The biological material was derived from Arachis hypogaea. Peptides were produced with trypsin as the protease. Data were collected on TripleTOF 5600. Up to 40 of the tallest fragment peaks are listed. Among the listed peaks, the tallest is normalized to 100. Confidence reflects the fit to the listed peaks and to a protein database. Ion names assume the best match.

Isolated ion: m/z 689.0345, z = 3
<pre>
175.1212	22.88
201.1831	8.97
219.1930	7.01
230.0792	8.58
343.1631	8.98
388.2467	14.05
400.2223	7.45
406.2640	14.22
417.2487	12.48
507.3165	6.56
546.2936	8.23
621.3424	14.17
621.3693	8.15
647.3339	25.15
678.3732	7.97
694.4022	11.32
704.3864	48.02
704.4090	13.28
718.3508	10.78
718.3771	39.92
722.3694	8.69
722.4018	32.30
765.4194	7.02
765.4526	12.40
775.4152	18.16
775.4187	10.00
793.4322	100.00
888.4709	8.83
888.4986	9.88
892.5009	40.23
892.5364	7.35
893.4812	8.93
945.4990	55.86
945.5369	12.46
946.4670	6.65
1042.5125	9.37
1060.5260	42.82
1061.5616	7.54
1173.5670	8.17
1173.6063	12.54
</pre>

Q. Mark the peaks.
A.
y1 +R: 175.1212
y3 +LE: 417.2487
y4 +E: 546.2936
y5 +T: 647.3339
y6 +A: 718.3771
y8 +GL: 888.4709
y9 +G: 945.4990
y10 +D: 1060.5260
y11 +I: 1173.6063
b1 +(+304.21)-T: 406.2640
b2 +T: 507.3165
b4 +GG: 621.3424
b5 +T: 722.4018
b6 +A: 793.4322
b7 +V: 892.5009
y3-NH3: 400.2223
y10-H2O: 1042.5125
b5-H2O: 704.3864
b6-H2O: 775.4187
a5: 694.4022
int DGG: 230.0792
int IDGG: 343.1631

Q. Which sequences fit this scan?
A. (+304.21)-TTGGTAVIDGGLATELER (firm, 99%)

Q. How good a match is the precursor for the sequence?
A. The deviation from the calculated m/z of 689.0408 is -9.1 ppm.

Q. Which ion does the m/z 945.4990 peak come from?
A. The peak at m/z 945.4990 belongs to y9, i.e. the last 9 residues (GGLATELER), charge 1+.

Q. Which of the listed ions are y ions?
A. y1, y3, y4, y5, y6, y8, y9, y10 and y11.

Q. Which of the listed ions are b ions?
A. b1, b2, b4, b5, b6 and b7.